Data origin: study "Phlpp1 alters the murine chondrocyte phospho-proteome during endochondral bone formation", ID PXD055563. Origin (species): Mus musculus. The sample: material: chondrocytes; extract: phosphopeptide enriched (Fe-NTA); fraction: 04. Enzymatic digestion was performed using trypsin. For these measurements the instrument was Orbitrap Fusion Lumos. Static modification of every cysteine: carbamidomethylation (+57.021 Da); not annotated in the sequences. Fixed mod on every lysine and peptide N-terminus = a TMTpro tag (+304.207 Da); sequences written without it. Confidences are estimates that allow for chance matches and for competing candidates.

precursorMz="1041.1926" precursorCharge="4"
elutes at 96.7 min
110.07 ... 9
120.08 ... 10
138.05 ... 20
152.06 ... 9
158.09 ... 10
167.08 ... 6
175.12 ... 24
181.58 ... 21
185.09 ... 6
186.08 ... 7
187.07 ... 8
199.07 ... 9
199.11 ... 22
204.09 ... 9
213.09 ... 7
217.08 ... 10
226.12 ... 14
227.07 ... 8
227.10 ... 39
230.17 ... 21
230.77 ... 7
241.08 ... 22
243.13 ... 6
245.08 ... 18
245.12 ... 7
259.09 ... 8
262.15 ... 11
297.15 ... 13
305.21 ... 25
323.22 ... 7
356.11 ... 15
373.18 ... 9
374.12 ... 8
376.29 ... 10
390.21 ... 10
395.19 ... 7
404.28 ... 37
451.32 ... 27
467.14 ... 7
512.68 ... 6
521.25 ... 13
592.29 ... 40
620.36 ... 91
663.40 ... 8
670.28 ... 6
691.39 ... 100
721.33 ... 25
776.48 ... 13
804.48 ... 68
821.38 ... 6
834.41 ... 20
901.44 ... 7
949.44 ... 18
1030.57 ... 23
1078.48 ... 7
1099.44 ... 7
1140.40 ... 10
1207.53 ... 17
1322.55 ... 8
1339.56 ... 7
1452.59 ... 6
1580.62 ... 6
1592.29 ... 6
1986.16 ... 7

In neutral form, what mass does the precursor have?
4160.741 Da; that is (m/z − 1.00728) times 4.

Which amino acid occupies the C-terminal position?
R = arginine.

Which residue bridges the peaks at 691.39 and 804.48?
It works out to 113.09, which fits leucine or isoleucine (L/I) (residue mass 113.08).

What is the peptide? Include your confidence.
VTDALPEPEPAGAM[+15.9949]AAS[+79.9663]EEGEEEEDEEDLEAMQSR
How sure: 0.99

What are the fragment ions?
| m/z | ion |
|---|---|
| 691.39 | b4 |
| 620.36 | b3 |
| 804.48 | b5 |
| 592.29 | y5 |
| 227.10 | internal-PE |
| 404.28 | b1 |
| 305.21 | cleaved tag |
| 721.33 | y6 |
| 175.12 | y1 |
| 1030.57 | b7 |
| 199.11 | internal-PE-CO |
| 241.08 | internal-EE-H2O |
| 834.41 | y7 |
| 949.44 | y8 |
| 245.08 | internal-ED |
| 1207.53 | y10 |
| 356.11 | internal-EED-H2O |
| 226.12 | internal-PAG |
| 521.25 | y4 |
| 297.15 | internal-PAGA |
| 776.48 | a5 |
| 262.15 | y2 |
| 390.21 | y3 |
| 376.29 | a1 |
| 158.09 | y1-NH3 |
| 217.08 | internal-TD |
| 199.07 | internal-TD-H2O |
| 373.18 | y3-NH3 |
| 259.09 | internal-EE |
| 227.07 | internal-ED-H2O |
| 187.07 | internal-DA |
| 1322.55 | y11 |
| 663.40 | a4 |
| 374.12 | internal-EED |
| 1078.48 | y9 |
| 395.19 | internal-PEPA |
| 245.12 | y2-NH3 |
| 243.13 | internal-LE |

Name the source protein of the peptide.
Charged multivesicular body protein 3 (Chmp3, Q9CQ10), residues 184 to 218.

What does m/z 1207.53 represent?
m/z 1207.53, ion y10, the last 10 residues (EEDLEAMQSR), charge 1+.

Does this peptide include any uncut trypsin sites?
No.